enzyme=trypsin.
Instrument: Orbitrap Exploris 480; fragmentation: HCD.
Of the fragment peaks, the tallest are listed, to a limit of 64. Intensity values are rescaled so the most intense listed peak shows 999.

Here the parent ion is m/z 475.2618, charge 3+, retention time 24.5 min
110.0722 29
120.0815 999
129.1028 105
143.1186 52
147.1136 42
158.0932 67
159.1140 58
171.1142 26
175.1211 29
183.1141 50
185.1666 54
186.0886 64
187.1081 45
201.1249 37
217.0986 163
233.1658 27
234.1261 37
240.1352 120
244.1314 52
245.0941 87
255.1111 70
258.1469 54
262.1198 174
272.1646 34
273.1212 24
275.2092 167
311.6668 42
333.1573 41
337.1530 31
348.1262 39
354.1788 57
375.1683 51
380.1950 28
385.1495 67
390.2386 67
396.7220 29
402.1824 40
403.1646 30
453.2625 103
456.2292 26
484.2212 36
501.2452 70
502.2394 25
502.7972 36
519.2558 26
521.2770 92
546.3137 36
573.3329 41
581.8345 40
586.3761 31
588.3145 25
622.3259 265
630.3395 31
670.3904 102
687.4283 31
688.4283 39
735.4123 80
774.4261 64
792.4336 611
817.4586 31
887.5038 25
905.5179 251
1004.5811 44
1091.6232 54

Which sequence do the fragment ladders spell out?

Precursor record: m/z 475.2618 | charge 3+ | neutral mass 1422.764 Da.

y ladder, read from the C-terminal end, beginning with water plus a proton (19.018):
y1 147.1136: +128.0958 = K
y2 275.2092: +128.0956 = K
y3 390.2386: +115.0294 = D
y4 521.2770: +131.0384 = M
y5 622.3259: +101.0489 = T
y6 735.4123: +113.0864 = L/I
y7 792.4336: +57.0213 = G
y8 905.5179: +113.0843 = L/I
y9 1004.5811: +99.0632 = V
y10 1091.6232: +87.0421 = S
End of the y ladder to MH+: 332.15 = an unassigned stretch

b series, N-terminal end first, starting from the mass of a proton (1.007):
b2 262.1198: +261.1125 = a gap consistent with F + N
b3 333.1573: +71.0375 = A
b 519.2558: +186.0985 = a gap consistent with W, or S + V

So far the sequence reads [261.1125 Da]ASVLGLTMDKK, with masses in place of the unread parts. L is written for L/I.

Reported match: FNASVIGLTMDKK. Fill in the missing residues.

FN weighs 261.111, for the gap of 261.1125.
Its calculated mass is 1422.754 Da, and the precursor gives 1422.764.

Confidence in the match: 0.99
Peak assignments: 120.08 F immonium, 792.43 y7, 622.33 y5, 905.52 y8, 262.12 b2, 275.21 y2, 240.14 int. ASV-18, 129.10 y1-18, 453.26 y8^2+, 521.28 y4, 245.09 b2-17, 735.41 y6, 255.11 int. NAS-18, 501.25 b5-18, 390.24 y3, 158.09 int. NA-28, 774.43 y7-18, 186.09 int. NA, 258.15 int. ASV, 1091.62 y10, 244.13 int. DK, 143.12 int. IG-28, 187.11 y3-17^2+, 1004.58 y9, 147.11 y1, 311.67 y5^2+, 333.16 b3, 581.83 y11^2+, 402.18 b4-18, 348.13 int. TMD, 234.13 a2, 546.31 y10^2+, 502.80 y9^2+, 272.16 int. GLT, 630.34 y12-17^2+, 403.16 b4-17, 396.72 y7^2+, 171.11 int. IG, 519.26 b5, 887.50 y8-18, 273.12 int. NAS